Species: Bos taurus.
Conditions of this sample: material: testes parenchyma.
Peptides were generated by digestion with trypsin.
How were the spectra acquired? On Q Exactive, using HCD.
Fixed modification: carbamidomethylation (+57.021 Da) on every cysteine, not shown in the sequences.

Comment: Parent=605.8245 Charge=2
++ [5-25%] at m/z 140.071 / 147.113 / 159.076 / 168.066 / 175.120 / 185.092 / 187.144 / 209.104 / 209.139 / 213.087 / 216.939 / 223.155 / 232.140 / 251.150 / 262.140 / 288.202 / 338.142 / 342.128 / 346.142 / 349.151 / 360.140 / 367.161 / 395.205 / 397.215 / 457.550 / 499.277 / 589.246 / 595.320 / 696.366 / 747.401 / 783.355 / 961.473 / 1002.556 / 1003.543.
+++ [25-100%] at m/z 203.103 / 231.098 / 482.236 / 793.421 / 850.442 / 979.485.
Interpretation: AHEQALAELTK
Confidence: 90%
Explained intensity: 6% | From protein: SKI2 subunit of superkiller complex (SKIC2, A0ABI0P467) | Residues: 781-791 | Organism: Bos taurus | Observed mass: 1209.634 Da | Order not fixed by the main ion series: A1-H2, Q4-T10
Annotation:
147.11  y1+
1002.56  y9+
209.10  b2+
338.14  b3+